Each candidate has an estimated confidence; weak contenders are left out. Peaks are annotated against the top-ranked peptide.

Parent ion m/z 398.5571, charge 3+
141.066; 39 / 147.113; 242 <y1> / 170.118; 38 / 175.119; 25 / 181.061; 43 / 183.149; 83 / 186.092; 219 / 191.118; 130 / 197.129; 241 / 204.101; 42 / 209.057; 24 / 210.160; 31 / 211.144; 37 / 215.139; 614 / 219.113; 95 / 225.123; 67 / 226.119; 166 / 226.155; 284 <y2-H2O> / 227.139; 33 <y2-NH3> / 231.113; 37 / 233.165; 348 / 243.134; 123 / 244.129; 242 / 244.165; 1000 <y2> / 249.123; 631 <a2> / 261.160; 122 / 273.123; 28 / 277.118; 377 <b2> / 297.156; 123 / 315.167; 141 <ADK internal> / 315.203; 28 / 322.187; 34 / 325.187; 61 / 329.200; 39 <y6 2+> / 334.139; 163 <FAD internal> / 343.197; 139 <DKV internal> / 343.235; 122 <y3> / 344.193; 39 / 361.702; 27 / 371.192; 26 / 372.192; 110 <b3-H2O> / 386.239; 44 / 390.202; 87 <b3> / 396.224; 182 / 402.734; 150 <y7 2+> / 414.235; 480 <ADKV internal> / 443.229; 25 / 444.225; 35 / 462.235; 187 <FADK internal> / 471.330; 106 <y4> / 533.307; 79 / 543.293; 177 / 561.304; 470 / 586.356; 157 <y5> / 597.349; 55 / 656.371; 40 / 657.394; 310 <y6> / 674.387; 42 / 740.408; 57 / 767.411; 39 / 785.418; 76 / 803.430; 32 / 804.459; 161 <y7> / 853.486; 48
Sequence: FELFADKVPK (0.99)
Elemental formula: C58H88N12O15
Mass error: +0.2 ppm
Matched intensity: 52%
Backbone bonds with an ion: 8 of 9
Source protein: Peptidyl-prolyl cis-trans isomerase (PPIA, F6X6A6)
Location: 22-31
Species: Equus caballus
Termini: one end was not made by the enzyme

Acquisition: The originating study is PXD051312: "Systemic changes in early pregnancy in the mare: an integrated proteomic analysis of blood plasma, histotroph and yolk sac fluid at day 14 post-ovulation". organism=Equus caballus. Digestion enzyme: trypsin. MS2 fragmentation method: HCD.